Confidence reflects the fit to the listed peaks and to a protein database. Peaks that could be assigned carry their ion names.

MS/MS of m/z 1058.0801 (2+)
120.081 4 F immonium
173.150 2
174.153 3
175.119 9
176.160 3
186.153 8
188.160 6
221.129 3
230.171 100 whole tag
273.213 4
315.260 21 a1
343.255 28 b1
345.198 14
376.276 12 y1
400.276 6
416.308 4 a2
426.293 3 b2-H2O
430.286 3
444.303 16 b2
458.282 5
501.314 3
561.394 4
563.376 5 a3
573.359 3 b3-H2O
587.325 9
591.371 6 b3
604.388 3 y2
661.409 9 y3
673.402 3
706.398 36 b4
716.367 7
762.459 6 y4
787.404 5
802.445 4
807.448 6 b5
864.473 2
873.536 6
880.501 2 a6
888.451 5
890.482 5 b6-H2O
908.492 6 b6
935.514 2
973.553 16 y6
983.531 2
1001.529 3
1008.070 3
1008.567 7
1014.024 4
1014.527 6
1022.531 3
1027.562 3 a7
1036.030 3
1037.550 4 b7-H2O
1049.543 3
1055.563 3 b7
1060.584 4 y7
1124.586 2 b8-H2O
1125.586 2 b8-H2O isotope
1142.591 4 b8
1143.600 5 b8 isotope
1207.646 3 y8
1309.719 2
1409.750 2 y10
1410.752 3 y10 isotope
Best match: [+229.1629]-LTFDTTFSPNTGK[+100.0160]K[+229.1629]
Estimated probability: 90%
Formula: C90[13C]8H153N19[15N]2O30
Monoisotopic mass: 2114.1301 Da
Precursor error: +7.3 ppm
Matched intensity: 69%
Bonds covered: 12 of 13
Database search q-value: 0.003
Protein: Non-selective voltage-gated ion channel VDAC2 (Vdac2, Q60930)
Residues: 109-122

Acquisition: This sample is of Mus musculus origin. Experimental condition: strain: C57BL/6 background; material: tibialis anterior muscle; health: mixed: healthy and Duchenne muscular dystrophy models; time: 16 weeks of age; multiplexed genotypes: wild type, mdx, mdx52 (3 mice each); fraction: IEF fraction 40. The protein sample was treated with trypsin for digestion. Data were collected with HCD fragmentation on Q Exactive.